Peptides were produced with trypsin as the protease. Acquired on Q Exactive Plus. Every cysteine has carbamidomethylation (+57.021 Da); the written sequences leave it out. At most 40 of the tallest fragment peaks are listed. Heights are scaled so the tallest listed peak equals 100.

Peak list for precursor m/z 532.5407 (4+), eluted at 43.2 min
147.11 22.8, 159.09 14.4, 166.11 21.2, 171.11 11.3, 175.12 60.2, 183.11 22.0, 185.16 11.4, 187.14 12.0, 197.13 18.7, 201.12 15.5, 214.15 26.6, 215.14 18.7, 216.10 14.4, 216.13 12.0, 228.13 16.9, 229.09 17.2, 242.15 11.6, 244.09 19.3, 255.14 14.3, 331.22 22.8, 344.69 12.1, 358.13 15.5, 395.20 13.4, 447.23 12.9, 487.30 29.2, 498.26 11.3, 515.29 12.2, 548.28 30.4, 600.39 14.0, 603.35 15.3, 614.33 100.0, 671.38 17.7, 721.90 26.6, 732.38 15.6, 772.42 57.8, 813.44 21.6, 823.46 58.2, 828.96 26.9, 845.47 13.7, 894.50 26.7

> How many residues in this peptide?
Length: 18 residues.

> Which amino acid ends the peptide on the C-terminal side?
Arginine (R)

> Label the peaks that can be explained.
175.12 y1; 331.22 y2; 166.11 y2(2+); 344.69 y5(2+); 515.29 y8(2+); 614.33 y10(2+); 721.90 y12(2+); 772.42 y13(2+); 828.96 y14(2+); 228.13 b2; 358.13 NNE internal

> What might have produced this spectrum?
LNNEITSKPTILDEIDRR
Certainty: 99%

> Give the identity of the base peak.
mz=614.33; ion=y10(2+); description=the last 10 residues (PTILDEIDRR), charge 2+

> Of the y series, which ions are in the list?
y1, y2, y5, y8, y10, y12, y13 and y14.

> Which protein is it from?
Clp R domain-containing protein (PHATR_25856, B5Y5I5), residues 498 to 515.